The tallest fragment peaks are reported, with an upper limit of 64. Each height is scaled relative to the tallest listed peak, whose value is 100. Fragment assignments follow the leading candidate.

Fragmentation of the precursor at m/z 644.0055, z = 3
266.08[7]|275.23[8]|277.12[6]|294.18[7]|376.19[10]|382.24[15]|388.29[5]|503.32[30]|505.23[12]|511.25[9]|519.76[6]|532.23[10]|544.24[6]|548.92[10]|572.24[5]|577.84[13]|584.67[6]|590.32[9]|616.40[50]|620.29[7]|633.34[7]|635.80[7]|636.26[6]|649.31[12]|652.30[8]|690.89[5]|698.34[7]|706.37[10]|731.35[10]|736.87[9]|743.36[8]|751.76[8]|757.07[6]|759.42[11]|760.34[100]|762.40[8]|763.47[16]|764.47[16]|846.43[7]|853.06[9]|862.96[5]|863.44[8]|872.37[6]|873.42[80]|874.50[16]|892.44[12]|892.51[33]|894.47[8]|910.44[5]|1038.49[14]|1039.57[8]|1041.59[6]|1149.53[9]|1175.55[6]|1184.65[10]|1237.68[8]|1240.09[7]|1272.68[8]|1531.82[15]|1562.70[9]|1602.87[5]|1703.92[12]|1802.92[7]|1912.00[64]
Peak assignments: 388.29: y(3), 503.32: y(4), 616.40: y(5), 763.47: y(6), 382.24: y(6) 2+, 892.51: y(7), 1039.57: y(8), 690.89: y(11) 2+, 759.42: y(12) 2+, 1703.92: y(13), 1038.49: b(8), 519.76: b(8) 2+, 892.44: b(14) 2+, 874.50: y(7)-H2O, 532.23: b(4)-H2O, 760.34: b(6)-H2O, 873.42: b(7)-H2O, 1149.53: b(9)-H2O, 277.12: internal FE, 376.19: internal DIF, 505.23: internal DIFE, 649.31: internal PWHLD
Proposed peptide: EPWHLDIFEFLDLKK (firm)
Formula: C94H136N20O24
Calculated mass: 1929.0036 Da
Precursor error: -4.6 ppm
Intensity explained: 55%
Backbone bonds with an ion: 10 of 14
Protein match: Ribonucleoside-diphosphate reductase large subunit (Rrm1, P07742)
Species: Mus musculus
Peptide ends: one end was not made by the enzyme
Stretches of unproven order: E1-P2, L5-I7, L13-K14

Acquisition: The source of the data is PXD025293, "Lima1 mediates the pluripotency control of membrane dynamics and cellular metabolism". Sample source (organism): Mus musculus. Sample details: treatment: proximity-dependent biotinylation of Lima1 interactors; extract: anti-biotin antibody enrichment of biotinylated peptides. The peptides result from digestion with trypsin. The mass spectrometer was timsTOF Pro. The peak lists were processed by MaxQuant, which moves fragments of known charge to their 1+ m/z.